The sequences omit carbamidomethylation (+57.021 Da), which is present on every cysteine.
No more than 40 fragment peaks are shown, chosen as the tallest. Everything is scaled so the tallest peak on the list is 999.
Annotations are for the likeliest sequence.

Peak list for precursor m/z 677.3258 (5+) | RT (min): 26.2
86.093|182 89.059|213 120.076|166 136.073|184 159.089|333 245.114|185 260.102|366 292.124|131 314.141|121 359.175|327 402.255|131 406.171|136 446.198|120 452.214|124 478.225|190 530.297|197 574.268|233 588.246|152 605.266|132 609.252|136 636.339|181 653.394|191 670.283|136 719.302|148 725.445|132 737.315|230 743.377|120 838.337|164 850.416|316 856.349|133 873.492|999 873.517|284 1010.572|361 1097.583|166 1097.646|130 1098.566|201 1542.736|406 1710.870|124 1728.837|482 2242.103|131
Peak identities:
imm W	159.09
b2	260.10
b3	359.18
int(YQN)	406.17
b4	446.20
y5	530.30
b5	574.27
b6	737.32
y13++	743.38
b7	850.42
y8	873.49
y9	1010.57
y10	1097.58
y14	1542.74
y15	1728.84
y20	2242.10
Rank 1: MQVSQYLYQNAQSIWGDCISHPFVQGIGR - 99%
Modifications: only the fixed ones | Chemical formula: C150H224N42O44S2 | Precursor mass error: -2.9 ppm | Intensity explained: 56% | Backbone bonds with an ion: 14 of 28 | Measured neutral mass: 3381.593 Da | Order not shown by the fragments: M1-Q2, Y8-Q9, N10-I14, D17-I19, P22-V24, Q25-R29

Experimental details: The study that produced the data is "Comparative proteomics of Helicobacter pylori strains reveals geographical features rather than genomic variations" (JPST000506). Recorded for this sample: organism: Helicobacter pylori. Proteins were cut into peptides with trypsin.